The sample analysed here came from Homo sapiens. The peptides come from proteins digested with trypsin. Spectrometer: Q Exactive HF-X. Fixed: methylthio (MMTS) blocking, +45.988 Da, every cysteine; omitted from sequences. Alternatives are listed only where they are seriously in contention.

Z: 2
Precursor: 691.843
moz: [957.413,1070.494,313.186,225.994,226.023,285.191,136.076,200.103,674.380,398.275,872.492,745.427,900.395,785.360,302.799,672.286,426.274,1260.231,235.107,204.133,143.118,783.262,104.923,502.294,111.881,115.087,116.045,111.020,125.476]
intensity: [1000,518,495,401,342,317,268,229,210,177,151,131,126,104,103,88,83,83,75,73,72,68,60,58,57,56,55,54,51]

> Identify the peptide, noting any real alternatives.
AAGLIGDLCTAFGK (prob. 0.99)

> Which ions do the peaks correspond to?
115.087 (a2), 200.103 (b3), 204.133 (y2), 285.191 (a4), 313.186 (b4), 398.275 (a5), 426.274 (b5), 672.286 (y6), 785.360 (y7), 900.395 (y8), 957.413 (y9), 1070.494 (y10)

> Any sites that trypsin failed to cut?
Count: 0.

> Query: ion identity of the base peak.
The signal at m/z 957.413 corresponds to y9, namely the last 9 residues (GDLCTAFGK), charge 1+.

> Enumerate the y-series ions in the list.
y2, y6, y7, y8, y9 and y10.